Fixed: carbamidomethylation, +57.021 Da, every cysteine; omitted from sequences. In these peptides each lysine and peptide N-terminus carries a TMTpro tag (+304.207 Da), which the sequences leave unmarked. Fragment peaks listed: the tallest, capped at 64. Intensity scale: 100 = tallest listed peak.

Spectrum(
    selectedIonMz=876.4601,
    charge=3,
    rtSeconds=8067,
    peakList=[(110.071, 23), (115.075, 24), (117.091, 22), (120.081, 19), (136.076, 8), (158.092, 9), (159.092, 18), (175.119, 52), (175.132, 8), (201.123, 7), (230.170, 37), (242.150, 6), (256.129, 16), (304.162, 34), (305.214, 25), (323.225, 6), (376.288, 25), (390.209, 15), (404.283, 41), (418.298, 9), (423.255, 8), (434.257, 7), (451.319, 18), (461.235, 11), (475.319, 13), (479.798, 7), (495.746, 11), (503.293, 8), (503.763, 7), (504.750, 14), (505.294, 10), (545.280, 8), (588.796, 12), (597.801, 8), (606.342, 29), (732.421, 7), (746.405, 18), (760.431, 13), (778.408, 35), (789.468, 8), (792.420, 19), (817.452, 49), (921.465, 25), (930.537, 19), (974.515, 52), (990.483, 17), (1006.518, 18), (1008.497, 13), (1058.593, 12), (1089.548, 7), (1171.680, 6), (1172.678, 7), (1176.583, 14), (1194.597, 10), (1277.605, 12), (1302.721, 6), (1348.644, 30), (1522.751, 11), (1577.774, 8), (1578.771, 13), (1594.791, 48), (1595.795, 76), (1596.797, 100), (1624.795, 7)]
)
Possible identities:
1. EATWESVSMMLQLGGTVIGSAR 0.90
PTMs: only the fixed ones | Formula: C107[13C]7H188N28[15N]2O36S2 | Monoisotopic mass: 2626.3419 Da | Precursor mass error: +6.3 ppm | Matched intensity: 32% | Cleavages seen: 16 of 21 | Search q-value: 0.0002 | Protein match: ATP-dependent 6-phosphofructokinase, muscle type (PFKM, P08237) | Residues the ladder does not order: V7-S8, G15-V17, G19-A21
Peak assignments:
158.09	y1-NH3+
159.09	imm W
175.12	y1+
305.21	whole tag
390.21	y4+
434.26	b1+
503.29	y5+
505.29	b2+
606.34	b3+
760.43	y8+
792.42	b4+
817.45	y9+
921.47	b5+
930.54	y10+
990.48	b6-H2O+
1008.50	b6+
1058.59	y11+
1089.55	b7-H2O+
1171.68	y12+
1172.68	y12+ isotope
1176.58	b8-H2O+
1194.60	b8+
1302.72	y13+
Looks chimeric with: VAGMDVELTVEER (2+, m/z 876.46): y2+ 304.16, b2+ 475.32, y6+ 746.41, b5+ 778.41, y8+ 974.52, b7+ 1006.52, y11+ 1277.61, y12+ 1348.64

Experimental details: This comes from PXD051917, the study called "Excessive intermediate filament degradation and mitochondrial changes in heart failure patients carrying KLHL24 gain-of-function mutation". Sample species: Homo sapiens. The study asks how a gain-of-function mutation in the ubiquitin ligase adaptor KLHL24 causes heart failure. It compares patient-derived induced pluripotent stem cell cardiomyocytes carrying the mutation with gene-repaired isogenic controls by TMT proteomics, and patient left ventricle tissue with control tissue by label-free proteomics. The enzyme used for digestion was trypsin. Spectra were recorded on Orbitrap Exploris 480 using HCD fragmentation.